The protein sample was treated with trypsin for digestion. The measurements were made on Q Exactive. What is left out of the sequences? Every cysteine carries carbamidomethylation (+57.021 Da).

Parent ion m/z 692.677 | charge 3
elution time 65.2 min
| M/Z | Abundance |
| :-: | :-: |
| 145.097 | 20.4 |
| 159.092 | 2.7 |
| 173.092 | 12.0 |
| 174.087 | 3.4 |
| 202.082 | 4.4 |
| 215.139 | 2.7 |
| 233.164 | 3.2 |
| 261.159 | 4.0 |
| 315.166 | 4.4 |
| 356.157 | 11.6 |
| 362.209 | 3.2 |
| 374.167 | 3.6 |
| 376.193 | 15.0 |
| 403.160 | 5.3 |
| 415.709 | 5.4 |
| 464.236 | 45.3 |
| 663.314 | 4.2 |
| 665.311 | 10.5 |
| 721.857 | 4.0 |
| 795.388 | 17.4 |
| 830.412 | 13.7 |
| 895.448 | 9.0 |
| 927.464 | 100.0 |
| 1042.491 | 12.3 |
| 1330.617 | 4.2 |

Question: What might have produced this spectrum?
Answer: TANSIFLTWDPPKNDGGSR
Match confidence: 99%

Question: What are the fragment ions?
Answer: y4 = 376.193, y8 = 830.412, y8++ = 415.709, y9 = 927.464, y9++ = 464.236, y10 = 1042.491, y12++ = 665.311, y13++ = 721.857, y14++ = 795.388, y16++ = 895.448, b2 = 173.092, b4 = 374.167, b4-H2O = 356.157, a2 = 145.097, internal NS-CO = 174.087, internal NS = 202.082, internal LT = 215.139, internal IF-CO = 233.164, internal IF = 261.159, internal NSI = 315.166, internal FLT = 362.209, internal TWD = 403.160, imm(W) = 159.092

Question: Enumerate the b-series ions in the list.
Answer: b2 and b4.

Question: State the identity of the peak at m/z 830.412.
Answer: The ion y8 accounts for m/z 830.412: the last 8 residues (PKNDGGSR), charge 1+.